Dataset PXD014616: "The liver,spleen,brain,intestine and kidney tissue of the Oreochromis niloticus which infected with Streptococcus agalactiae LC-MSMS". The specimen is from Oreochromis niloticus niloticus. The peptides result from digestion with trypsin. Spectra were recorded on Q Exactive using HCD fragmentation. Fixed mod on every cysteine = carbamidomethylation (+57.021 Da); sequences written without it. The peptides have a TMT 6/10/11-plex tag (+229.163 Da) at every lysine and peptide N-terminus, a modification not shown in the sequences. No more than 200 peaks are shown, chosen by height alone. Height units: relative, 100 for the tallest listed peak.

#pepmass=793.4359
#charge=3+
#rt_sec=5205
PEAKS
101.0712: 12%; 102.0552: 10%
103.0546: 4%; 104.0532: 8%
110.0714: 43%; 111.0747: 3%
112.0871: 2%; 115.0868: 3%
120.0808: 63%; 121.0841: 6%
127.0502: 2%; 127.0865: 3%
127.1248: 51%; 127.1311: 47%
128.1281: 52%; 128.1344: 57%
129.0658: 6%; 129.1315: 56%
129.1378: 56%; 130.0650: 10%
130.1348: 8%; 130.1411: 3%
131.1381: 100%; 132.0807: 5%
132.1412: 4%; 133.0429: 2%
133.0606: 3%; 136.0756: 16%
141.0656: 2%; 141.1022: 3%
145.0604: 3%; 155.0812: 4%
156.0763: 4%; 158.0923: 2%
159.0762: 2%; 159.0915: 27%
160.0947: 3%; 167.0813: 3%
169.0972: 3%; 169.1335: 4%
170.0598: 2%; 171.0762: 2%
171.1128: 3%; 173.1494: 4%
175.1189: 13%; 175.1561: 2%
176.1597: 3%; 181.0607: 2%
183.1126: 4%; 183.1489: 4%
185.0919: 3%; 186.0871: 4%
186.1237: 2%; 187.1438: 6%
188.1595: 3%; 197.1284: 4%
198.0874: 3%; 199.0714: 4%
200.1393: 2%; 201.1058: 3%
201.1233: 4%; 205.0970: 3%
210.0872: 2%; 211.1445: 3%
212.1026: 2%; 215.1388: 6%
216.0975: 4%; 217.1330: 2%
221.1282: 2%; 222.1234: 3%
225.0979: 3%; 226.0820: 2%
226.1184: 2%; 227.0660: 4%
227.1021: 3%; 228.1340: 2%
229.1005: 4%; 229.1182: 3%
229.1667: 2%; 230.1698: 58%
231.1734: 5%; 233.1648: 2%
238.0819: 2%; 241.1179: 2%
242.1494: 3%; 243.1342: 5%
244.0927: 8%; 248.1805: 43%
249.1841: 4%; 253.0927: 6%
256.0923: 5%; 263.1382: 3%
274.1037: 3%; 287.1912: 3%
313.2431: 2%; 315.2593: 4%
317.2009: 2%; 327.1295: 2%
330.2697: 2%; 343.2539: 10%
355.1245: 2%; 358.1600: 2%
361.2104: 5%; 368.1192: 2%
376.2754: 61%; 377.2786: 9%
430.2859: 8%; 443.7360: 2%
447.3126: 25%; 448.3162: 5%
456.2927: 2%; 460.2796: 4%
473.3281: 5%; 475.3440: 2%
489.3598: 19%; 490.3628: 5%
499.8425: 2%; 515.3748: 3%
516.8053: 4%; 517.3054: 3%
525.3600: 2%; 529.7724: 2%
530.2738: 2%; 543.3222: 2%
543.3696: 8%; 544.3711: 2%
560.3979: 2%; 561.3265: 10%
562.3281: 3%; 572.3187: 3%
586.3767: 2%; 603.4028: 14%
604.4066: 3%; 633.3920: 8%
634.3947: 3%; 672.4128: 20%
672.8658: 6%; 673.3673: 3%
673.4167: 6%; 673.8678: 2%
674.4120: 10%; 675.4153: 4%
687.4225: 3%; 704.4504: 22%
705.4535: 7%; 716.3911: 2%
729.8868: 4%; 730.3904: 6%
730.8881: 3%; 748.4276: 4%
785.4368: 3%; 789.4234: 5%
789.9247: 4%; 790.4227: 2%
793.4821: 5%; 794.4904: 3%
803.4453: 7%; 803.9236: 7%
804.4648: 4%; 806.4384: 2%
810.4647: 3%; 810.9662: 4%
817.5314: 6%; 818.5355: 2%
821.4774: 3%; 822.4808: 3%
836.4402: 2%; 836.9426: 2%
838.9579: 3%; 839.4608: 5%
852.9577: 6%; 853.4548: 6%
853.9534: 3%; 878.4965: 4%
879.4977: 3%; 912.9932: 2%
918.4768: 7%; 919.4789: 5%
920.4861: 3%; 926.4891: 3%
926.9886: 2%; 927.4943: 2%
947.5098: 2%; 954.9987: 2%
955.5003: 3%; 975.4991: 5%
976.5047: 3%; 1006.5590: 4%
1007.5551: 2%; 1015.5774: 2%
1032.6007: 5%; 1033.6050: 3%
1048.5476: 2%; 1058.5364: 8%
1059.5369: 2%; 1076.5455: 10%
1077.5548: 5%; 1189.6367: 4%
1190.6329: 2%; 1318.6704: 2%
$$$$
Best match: ISIEMN(deam)GTLEDQLTNLK
Posterior probability: 99%
Modified residues: deamidation on N6; Molecular formula: C97[13C]8H178N22[15N]2O35S; Theoretical neutral mass: 2377.2816 Da; Mass error: +1.8 ppm; Backbone bonds with an ion: 15 of 16; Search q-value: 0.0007; Protein: Actinin alpha 4 (ACTN4, A0A669F440); Precursor neutral mass: 2377.286 Da; Stretches of unproven order: D11-Q12
Peak annotations: {"101.0712": "immonium Q", "102.0552": "immonium E", "104.0532": "immonium M", "127.1248": "reporter", "127.1311": "reporter", "128.1281": "reporter", "128.1344": "reporter", "129.1315": "reporter", "129.1378": "reporter", "130.1348": "reporter", "130.1411": "reporter", "131.1381": "reporter", "132.1412": "reporter 13C", "230.1698": "tag ion", "231.1734": "tag ion 13C", "256.0923": "int N(deam)GT-H2O", "274.1037": "int N(deam)GT", "315.2593": "a1", "343.2539": "b1", "358.1600": "int LED", "376.2754": "y1", "377.2786": "y1 13C", "430.2859": "b2", "489.3598": "y2", "490.3628": "y2 13C", "515.3748": "a3", "525.3600": "b3-H2O", "543.3696": "b3", "544.3711": "b3 13C", "586.3767": "y3-NH3", "603.4028": "y3", "604.4066": "y3 13C", "672.4128": "b4", "673.4167": "b4 13C", "687.4225": "y4-NH3", "704.4504": "y4", "705.4535": "y4 13C", "785.4368": "b5-H2O", "803.4453": "b5", "817.5314": "y5", "818.5355": "y5 13C", "918.4768": "b6", "919.4789": "b6 13C", "920.4861": "b6 13C2", "947.5098": "a7", "975.4991": "b7", "976.5047": "b7 13C", "1048.5476": "a8", "1058.5364": "b8-H2O", "1059.5369": "b8-H2O 13C", "1076.5455": "b8", "1077.5548": "b8 13C", "1189.6367": "b9", "1190.6329": "b9 13C", "1318.6704": "b10"}